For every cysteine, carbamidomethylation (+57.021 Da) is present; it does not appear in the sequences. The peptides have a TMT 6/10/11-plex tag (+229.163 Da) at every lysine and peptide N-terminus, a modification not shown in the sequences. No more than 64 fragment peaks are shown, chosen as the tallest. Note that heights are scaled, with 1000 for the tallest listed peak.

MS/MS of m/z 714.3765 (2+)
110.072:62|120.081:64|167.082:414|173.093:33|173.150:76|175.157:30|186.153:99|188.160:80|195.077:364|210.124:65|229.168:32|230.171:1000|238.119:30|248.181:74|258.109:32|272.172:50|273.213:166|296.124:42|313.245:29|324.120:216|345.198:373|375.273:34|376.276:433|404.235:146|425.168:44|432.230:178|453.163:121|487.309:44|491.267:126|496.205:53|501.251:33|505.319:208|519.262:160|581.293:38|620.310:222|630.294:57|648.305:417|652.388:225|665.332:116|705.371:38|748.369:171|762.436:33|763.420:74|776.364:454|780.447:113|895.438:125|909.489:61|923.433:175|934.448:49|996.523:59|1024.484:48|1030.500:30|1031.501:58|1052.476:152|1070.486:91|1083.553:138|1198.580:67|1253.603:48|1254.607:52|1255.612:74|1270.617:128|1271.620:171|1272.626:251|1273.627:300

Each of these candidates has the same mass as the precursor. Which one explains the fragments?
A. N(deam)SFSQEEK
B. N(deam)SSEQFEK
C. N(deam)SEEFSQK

Answer: B

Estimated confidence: 0.99
Peak assignments: 120.08: Imm-F | 230.17: whole tag | 258.11: EQ internal | 345.20: b1 | 376.28: y1 | 404.24: a2 | 432.23: b2 | 487.31: y2-18 | 491.27: a3 | 501.25: b3-18 | 505.32: y2 | 519.26: b3 | 620.31: a4 | 630.29: b4-18 | 648.31: b4 | 652.39: y3 | 705.37: precursor-18^2 | 748.37: a5 | 762.44: y4-18 | 763.42: y4-17 | 776.36: b5 | 780.45: y4 | 895.44: a6 | 909.49: y5 | 923.43: b6 | 996.52: y6 | 1024.48: a7 | 1052.48: b7 | 1083.55: y7